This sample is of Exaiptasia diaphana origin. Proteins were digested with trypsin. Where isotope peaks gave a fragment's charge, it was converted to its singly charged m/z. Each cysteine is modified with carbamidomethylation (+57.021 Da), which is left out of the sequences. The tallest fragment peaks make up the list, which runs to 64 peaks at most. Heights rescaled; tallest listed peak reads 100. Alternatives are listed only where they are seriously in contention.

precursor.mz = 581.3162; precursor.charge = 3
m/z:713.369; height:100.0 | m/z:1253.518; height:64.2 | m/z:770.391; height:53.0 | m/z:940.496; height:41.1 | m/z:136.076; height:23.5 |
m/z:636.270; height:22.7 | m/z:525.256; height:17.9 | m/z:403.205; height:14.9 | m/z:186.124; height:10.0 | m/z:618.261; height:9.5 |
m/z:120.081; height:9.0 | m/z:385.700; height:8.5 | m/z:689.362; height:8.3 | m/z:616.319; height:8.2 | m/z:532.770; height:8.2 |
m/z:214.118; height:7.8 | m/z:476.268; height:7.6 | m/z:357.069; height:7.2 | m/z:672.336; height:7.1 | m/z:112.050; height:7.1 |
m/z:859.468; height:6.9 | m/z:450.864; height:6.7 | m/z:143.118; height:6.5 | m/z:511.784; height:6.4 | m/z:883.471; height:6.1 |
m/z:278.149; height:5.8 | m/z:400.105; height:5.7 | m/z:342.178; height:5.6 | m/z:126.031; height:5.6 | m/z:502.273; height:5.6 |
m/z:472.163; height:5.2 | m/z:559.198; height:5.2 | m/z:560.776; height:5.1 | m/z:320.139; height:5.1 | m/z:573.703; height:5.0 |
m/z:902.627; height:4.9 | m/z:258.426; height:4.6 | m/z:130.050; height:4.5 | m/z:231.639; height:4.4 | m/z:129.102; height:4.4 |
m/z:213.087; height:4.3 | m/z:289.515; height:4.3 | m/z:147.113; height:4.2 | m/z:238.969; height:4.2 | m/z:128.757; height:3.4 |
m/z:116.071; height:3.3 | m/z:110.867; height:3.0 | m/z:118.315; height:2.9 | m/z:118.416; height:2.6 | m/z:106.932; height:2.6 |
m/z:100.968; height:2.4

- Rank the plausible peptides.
  #1 NVQIYAIGLGPNVNNR (0.99)

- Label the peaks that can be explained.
  Y immonium 136.076
a2 186.124
b2 214.118
b3 342.178
y7^2 385.700
y3 403.205
y4 502.273
y5 616.319
b6-NH3 672.336
b6 689.362
y6 713.369
y7 770.391
b8 859.468
y8 883.471
y9 940.496

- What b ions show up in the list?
  b2, b3, b6 and b8.

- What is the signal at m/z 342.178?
  The ion observed at m/z 342.178 is b3. It represents the first 3 residues (NVQ), charge 1+.